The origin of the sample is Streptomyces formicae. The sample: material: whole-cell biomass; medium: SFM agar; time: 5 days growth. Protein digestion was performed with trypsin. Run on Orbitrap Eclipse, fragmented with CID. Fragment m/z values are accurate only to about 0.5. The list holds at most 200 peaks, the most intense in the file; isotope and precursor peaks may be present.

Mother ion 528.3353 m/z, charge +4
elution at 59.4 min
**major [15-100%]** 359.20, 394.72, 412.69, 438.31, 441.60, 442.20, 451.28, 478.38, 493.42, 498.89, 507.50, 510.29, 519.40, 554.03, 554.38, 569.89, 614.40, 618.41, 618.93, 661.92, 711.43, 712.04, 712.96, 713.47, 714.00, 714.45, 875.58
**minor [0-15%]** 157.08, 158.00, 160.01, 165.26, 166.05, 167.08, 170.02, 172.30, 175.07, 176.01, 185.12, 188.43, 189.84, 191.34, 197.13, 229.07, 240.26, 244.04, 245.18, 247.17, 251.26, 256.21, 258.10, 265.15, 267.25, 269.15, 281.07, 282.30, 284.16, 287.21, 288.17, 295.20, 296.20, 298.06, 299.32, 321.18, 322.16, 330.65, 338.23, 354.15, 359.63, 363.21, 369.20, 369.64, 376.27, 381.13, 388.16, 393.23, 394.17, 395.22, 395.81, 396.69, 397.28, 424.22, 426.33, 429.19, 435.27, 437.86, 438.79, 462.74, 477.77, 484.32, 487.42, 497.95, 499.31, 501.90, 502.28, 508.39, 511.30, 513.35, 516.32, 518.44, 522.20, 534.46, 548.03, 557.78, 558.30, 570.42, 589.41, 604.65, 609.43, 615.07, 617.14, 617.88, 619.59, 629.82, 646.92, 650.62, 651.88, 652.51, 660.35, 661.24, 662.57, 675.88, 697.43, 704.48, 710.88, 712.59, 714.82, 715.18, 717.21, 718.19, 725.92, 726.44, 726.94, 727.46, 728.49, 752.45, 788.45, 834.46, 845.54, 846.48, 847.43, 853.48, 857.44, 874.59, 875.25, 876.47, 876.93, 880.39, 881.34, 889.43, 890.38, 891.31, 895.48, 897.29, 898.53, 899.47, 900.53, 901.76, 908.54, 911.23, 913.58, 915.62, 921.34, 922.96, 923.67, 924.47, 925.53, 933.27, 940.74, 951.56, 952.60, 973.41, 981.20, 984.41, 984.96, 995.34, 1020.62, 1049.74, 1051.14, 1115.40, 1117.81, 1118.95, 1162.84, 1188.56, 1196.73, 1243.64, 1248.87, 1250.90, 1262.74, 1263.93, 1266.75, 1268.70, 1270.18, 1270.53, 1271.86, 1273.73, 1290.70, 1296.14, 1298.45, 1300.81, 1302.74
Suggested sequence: [+304.2071]-NVAAGASPAALK[+304.2071]K[+304.2071] [very high, 99%]
Mods: a TMTpro tag on the N-terminus, a TMTpro tag on K12 and a TMTpro tag on K13
Calculated monoisotopic mass: 2109.3092 Da
Mass error: +1.4 ppm
Bond coverage: 11 of 12
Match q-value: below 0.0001
Observed mass: 2109.312 Da
Marked peaks: 451.28 -> y1; 498.89 -> y3(2+); 534.46 -> y4(2+); 569.89 -> y5(2+); 618.41 -> y6(2+); 412.69 -> y6(3+); 661.92 -> y7(2+); 697.43 -> y8(2+); 725.92 -> y9(2+); 484.32 -> y9(3+); 518.44 -> b2; 589.41 -> b3; 660.35 -> b4; 359.20 -> b5(2+); 788.45 -> b6; 394.72 -> b6(2+); 875.58 -> b7; 438.31 -> b7(2+); 522.20 -> b9(2+); 557.78 -> b10(2+); 614.40 -> b11(2+); 477.77 -> b8-18(2+); 717.21 -> y9-18(2+) or b5; 661.24 -> b4+i; 876.47 -> b7+i